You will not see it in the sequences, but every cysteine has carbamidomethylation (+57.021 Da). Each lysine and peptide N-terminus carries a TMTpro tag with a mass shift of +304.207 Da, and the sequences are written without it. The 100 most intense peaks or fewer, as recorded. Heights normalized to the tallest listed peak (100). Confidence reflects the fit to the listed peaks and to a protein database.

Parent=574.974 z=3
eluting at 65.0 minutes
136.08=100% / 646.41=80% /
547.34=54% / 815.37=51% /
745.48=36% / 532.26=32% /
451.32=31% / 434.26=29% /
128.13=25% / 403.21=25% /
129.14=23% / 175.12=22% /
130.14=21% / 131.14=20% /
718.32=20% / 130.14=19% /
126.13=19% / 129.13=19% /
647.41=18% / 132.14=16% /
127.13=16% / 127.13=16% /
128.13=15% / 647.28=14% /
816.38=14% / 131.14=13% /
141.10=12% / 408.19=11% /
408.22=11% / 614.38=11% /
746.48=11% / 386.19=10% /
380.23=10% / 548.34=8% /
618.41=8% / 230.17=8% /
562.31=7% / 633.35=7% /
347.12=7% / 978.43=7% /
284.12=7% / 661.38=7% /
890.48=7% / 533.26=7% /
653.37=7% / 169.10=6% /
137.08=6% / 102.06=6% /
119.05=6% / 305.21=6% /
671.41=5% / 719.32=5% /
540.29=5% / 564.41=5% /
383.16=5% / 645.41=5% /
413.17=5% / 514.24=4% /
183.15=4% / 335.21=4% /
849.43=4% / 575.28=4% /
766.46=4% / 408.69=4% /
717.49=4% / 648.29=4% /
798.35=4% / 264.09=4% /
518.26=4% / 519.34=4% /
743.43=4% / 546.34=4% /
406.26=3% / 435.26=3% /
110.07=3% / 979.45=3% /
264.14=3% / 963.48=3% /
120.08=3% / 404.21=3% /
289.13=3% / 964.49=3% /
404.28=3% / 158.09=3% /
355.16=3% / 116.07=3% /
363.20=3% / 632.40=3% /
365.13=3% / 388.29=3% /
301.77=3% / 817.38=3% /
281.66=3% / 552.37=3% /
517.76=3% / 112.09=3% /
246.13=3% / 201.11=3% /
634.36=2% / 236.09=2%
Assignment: ELVVYPADEPMR (confidence 99%)
Calculated monoisotopic mass: 1721.8983 Da
Explained intensity: 79%
Cleavages seen: 10 of 11
What each peak is: 102.06 = imm(E); 112.09 = imm(R-NH3); 126.13 = tag reporter; 127.13 = tag reporter; 127.13 = tag reporter; 128.13 = tag reporter; 128.13 = tag reporter; 129.13 = tag reporter; 129.14 = tag reporter; 130.14 = tag reporter; 130.14 = tag reporter; 131.14 = tag reporter; 131.14 = tag reporter; 132.14 = tag reporter; 136.08 = imm(Y); 137.08 = imm(Y) isotope; 141.10 = PA-CO internal; 158.09 = y1-NH3; 169.10 = PA internal; 175.12 = y1; 284.12 = PAD internal; 289.13 = y2-NH3; 305.21 = tag ion; 386.19 = y3-NH3; 403.21 = y3; 404.21 = y3 isotope; 406.26 = a1; 408.19 = y7(2+); 408.69 = y7(2+) isotope; 413.17 = PADE internal; 434.26 = b1; 435.26 = b1 isotope; 514.24 = y4-H2O; 519.34 = a2; 532.26 = y4; 533.26 = y4 isotope; 547.34 = b2; 548.34 = b2 isotope; 618.41 = a3; 646.41 = b3; 647.28 = y5; 647.41 = b3 isotope; 648.29 = y5 isotope; 717.49 = a4; 718.32 = y6; 719.32 = y6 isotope; 745.48 = b4; 746.48 = b4 isotope; 798.35 = y7-NH3; 815.37 = y7; 816.38 = y7 isotope; 817.38 = y7 2nd isotope; 978.43 = y8

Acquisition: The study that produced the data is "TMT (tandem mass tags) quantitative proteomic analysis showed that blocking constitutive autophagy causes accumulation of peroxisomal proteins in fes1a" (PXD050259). The sample material stems from Arabidopsis thaliana. Sample conditions: material: seedlings; medium: MS solid medium. The sample was digested using trypsin. Fragment spectra were generated by HCD and measured on Q Exactive HF.